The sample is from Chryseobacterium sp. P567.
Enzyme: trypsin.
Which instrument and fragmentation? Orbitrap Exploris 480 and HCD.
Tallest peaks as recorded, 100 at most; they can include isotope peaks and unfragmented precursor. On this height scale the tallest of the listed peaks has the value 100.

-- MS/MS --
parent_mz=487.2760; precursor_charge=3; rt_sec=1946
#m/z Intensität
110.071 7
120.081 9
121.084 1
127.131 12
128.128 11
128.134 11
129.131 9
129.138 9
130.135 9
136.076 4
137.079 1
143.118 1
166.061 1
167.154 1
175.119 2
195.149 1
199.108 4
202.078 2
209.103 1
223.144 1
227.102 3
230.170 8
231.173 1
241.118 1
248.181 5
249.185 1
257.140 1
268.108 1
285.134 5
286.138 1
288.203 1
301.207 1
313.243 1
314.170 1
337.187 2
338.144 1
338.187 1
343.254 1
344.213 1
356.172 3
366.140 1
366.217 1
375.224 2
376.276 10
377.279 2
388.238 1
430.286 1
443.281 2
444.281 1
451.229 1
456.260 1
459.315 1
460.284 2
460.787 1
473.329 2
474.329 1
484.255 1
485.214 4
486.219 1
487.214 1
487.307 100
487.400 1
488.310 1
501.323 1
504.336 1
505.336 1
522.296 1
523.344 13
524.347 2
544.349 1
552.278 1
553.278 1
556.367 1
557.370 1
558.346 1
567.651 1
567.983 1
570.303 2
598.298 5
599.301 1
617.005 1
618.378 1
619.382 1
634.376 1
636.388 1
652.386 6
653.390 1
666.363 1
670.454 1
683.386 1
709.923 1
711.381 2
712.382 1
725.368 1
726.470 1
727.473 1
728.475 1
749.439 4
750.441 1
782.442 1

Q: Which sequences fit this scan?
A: {"FHAELIPEFK[TMT6plex]": "secure"}

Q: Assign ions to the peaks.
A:
376.276 → y1 +K[TMT6plex]
523.344 → y2 +F
652.386 → y3 +E
749.439 → y4 +P
375.224 → y4++
285.134 → b2 +FH
356.172 → b3 +A
485.214 → b4 +E
598.298 → b5 +L
711.381 → b6 +I
505.336 → y2-H2O
634.376 → y3-H2O
366.217 → y4-H2O++
257.140 → a2
570.303 → a5
683.386 → a6
199.108 → int(PE-CO)
209.103 → int(HA)
227.102 → int(PE)
314.170 → int(AEL)
338.144 → int(HAE)
451.229 → int(HAEL)
110.071 → Imm-H
120.081 → Imm-F
230.170 → whole tag
127.131 → reporter ion
128.128 → reporter ion
128.134 → reporter ion
129.131 → reporter ion
129.138 → reporter ion
130.135 → reporter ion
121.084 → Imm-F 13C
231.173 → whole tag 13C
286.138 → b2 13C
377.279 → y1 13C
486.219 → b4 13C
524.347 → y2 13C
599.301 → b5 13C
653.390 → y3 13C
712.382 → b6 13C
750.441 → y4 13C

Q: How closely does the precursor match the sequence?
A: The expected m/z is 487.2764, making the error -0.8 ppm.